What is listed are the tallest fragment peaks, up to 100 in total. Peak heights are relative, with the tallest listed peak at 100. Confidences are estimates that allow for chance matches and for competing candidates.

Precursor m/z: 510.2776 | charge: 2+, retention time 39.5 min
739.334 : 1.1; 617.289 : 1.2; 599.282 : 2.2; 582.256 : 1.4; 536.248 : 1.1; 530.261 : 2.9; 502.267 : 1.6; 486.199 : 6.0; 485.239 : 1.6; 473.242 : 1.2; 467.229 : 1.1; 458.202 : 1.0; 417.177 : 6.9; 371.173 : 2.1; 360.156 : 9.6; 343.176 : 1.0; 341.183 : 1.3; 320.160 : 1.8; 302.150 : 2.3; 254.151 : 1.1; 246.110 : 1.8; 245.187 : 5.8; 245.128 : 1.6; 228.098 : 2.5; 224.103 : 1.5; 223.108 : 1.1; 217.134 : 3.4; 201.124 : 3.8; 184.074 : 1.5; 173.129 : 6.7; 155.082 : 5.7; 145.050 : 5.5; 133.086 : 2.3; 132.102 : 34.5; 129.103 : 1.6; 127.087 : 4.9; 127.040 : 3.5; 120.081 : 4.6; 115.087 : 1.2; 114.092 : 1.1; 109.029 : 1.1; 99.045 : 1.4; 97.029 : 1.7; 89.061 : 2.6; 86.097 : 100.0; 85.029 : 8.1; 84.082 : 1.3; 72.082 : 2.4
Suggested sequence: GPFDLSASLL, probability 0.99
PTMs: none
Formula: C47H74N10O15
Explained intensity: 78%
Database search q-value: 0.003
Protein's organism: Nitrospira moscoviensis
Marked peaks: {"132.102": "y(1)+", "245.187": "y(2)+", "155.082": "b(2)+", "302.150": "b(3)+", "417.177": "b(4)+", "530.261": "b(5)+", "617.289": "b(6)+", "114.092": "y(1)-H2O+", "599.282": "b(6)-H2O+", "127.087": "a(2)+", "502.267": "a(5)+", "173.129": "LS-CO internal", "201.124": "LS internal", "217.134": "PF-CO internal", "228.098": "SAS-H2O internal", "245.128": "PF internal", "246.110": "SAS internal", "360.156": "PFD internal", "473.242": "PFDL internal", "86.097": "imm. L/I", "120.081": "imm. F"}

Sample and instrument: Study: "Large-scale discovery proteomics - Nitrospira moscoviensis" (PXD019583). The material is from Nitrospira moscoviensis. Cleaved with trypsin. Measured on Q Exactive.